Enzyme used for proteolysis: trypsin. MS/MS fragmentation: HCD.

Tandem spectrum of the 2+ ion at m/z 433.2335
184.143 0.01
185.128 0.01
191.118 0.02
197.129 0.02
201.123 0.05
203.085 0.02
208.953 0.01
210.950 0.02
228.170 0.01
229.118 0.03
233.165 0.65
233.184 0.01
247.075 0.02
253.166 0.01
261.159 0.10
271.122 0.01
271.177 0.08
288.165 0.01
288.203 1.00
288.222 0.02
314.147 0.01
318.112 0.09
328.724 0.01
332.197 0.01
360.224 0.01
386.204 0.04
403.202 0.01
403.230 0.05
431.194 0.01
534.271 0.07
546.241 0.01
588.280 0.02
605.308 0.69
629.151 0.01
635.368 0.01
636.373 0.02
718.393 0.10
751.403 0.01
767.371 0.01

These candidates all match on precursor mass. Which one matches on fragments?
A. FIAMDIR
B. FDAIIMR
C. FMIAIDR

It is A, FIAMDIR. b and y ion matches: 7 for A, 1 for B and 2 for C.

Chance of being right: 0.99
What each peak is: int(IA) 185.13, int(DI-CO) 201.12, int(AM) 203.09, int(DI) 229.12, a2 233.17, int(MD) 247.08, b2 261.16, y2-NH3 271.18, y2 288.20, int(AMD) 318.11, b3 332.20, y3-NH3 386.20, y3 403.23, int(IAMD) 431.19, y4 534.27, y5-NH3 588.28, y5 605.31, y6 718.39